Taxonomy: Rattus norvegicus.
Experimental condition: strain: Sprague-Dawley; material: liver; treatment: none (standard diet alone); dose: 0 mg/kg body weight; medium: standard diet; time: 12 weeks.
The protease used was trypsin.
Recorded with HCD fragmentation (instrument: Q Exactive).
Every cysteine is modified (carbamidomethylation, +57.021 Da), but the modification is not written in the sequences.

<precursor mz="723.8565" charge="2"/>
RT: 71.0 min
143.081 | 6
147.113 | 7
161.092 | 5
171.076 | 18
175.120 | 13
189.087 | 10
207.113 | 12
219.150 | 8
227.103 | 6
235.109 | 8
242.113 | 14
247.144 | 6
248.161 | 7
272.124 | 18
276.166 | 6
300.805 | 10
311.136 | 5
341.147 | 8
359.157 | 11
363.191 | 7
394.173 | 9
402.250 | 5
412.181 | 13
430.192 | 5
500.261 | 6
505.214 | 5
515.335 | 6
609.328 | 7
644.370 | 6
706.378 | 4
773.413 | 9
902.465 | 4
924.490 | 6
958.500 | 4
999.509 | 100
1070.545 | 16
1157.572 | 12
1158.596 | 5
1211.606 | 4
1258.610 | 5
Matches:
- STTSAPEEEILNR (99%)
Formula: C59H99N17O25
Precursor error: -0.9 ppm
Cleavages seen: 10 of 12
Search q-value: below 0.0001
Source protein: Pro-apoptotic WT1 regulator (Pawr, A0ABK0M1Z1)
Protein positions: 291-303
Species: Rattus norvegicus
Order taken from the database: S1-T2, L11-N12
Peak identities: 999.509 is y_8, 272.124 is b_3-18, 171.076 is b_2-18, 1070.545 is y_9, 175.120 is y_1, 1157.572 is y_10, 359.157 is b_4-18, 189.087 is b_2, 773.413 is y_6, 500.261 is y_8(2+), 227.103 is int(PE), 515.335 is y_4, 644.370 is y_5, 430.192 is b_5-18, 161.092 is a_2, 402.250 is y_3, 1258.610 is y_11, 902.465 is y_7